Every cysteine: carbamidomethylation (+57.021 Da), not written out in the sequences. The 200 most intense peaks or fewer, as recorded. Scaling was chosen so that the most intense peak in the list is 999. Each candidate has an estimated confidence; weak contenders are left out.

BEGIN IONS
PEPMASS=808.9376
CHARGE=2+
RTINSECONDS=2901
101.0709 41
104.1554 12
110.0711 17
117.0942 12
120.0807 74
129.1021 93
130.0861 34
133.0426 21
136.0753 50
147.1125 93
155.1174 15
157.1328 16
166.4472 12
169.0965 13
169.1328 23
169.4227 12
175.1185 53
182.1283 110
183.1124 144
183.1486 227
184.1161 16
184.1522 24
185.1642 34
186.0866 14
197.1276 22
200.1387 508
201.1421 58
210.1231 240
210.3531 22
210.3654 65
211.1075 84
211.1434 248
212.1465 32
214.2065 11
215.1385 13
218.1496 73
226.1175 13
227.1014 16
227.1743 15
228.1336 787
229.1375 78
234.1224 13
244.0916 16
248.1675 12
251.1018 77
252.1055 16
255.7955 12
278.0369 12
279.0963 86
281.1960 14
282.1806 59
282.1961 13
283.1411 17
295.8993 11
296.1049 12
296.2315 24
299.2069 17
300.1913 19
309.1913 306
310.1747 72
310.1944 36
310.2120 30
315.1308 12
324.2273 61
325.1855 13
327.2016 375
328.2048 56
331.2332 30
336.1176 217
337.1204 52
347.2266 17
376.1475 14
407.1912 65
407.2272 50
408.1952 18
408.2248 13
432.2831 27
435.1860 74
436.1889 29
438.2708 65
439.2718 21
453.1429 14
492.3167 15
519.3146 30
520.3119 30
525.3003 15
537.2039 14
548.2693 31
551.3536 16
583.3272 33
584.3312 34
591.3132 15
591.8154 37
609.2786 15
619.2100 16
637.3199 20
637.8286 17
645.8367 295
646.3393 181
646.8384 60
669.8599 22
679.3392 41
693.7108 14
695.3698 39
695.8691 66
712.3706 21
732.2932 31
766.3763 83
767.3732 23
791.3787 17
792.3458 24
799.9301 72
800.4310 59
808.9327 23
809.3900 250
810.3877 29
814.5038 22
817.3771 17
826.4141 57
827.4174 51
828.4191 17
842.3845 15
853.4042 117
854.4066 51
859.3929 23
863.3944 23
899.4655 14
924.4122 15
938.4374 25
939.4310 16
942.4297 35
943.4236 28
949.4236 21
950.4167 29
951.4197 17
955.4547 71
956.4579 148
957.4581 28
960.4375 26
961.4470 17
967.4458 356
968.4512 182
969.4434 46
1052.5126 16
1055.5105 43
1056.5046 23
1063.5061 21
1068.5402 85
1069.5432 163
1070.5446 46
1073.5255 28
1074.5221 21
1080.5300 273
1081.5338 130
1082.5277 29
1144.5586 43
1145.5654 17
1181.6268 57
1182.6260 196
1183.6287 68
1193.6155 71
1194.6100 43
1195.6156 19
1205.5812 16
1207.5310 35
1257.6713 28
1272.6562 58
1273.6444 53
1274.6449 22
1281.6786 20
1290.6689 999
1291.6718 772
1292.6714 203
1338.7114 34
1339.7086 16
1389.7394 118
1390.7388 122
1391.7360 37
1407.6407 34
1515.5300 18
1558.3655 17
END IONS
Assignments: 147.1125 = y1, 218.1496 = y2, 331.2332 = y3, 432.2831 = y4, 519.3146 = y5, 679.3392 = y6, 766.3763 = y7, 853.4042 = y8, 967.4458 = y9, 1080.5300 = y10, 1193.6155 = y11, 1290.6689 = y12, 645.8367 = y12²⁺, 1389.7394 = y13, 695.3698 = y13²⁺, 228.1336 = b2, 327.2016 = b3, 129.1021 = y1-H2O, 130.0861 = y1-NH3, 950.4167 = y9-NH3, 1063.5061 = y10-NH3, 1272.6562 = y12-H2O, 637.3199 = y12-NH3²⁺, 210.1231 = b2-H2O, 211.1075 = b2-NH3, 309.1913 = b3-H2O, 310.1747 = b3-NH3, 407.2272 = b4-NH3, 520.3119 = b5-NH3, 101.0709 = a1, 200.1387 = a2, 299.2069 = a3, 799.9301 = precursor-H2O²⁺, 808.9327 = precursor²⁺, 169.1328 = internal-VP-CO, 183.1486 = internal-PL-CO, 197.1276 = internal-VP, 211.1434 = internal-PL, 215.1385 = internal-TL, 227.1743 = internal-LI, 310.2120 = internal-VPL, 324.2273 = internal-PLI, 438.2708 = internal-PLIN, 525.3003 = internal-PLINS, 133.0426 = imm. C(cam), 184.1522 = internal-PL-CO+i, 201.1421 = a2+i, 212.1465 = internal-PL+i, 229.1375 = b2+i, 310.1944 = b3-H2O+i, 328.2048 = b3+i, 439.2718 = internal-PLIN+i, 646.3393 = y12²⁺+i, 646.8384 = y12²⁺+2i, 767.3732 = y7+i, 800.4310 = precursor-H2O²⁺+i, 854.4066 = y8+i, 951.4197 = y9-NH3+i, 968.4512 = y9+i, 1081.5338 = y10+i, 1082.5277 = y10+2i, 1194.6100 = y11+i, 1195.6156 = y11+2i, 1291.6718 = y12+i, 1292.6714 = y12+2i, 1390.7388 = y13+i, 1391.7360 = y13+2i
Peptide call: QVVPLINSSCSTLAK
Estimated confidence: confident, 99%
Modifications: only the fixed ones
Formula: C69H121N19O23S
Calculated mass: 1615.8603 Da
Precursor mass error: +0.2 ppm
Share of listed intensity explained: 67%
Backbone bonds with an ion: 13 of 14
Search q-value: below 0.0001
Source protein: Cytochrome P450 3A4-like isoform X1 (LOC116290469, A0A6P8HCJ3)
Neutral mass: 1615.861 Da
Likely co-fragmented peptide: DYGVLLENEGHTLR/2 at m/z 808.41, with 175.1185 = y1, 279.0963 = b2, 336.1176 = b3, 435.1860 = b4, 548.2693 = b5, 583.3272 = y5, 712.3706 = y6, 826.4141 = y7, 955.4547 = y8, 1068.5402 = y9, 1181.6268 = y10

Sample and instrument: Derived from Actinia fragacea. Experimental condition: material: nematocysts; extract: SDT buffer protein extract, trypsin digest. Proteolysis was carried out with trypsin. Tandem mass spectra were obtained on Q Exactive HF.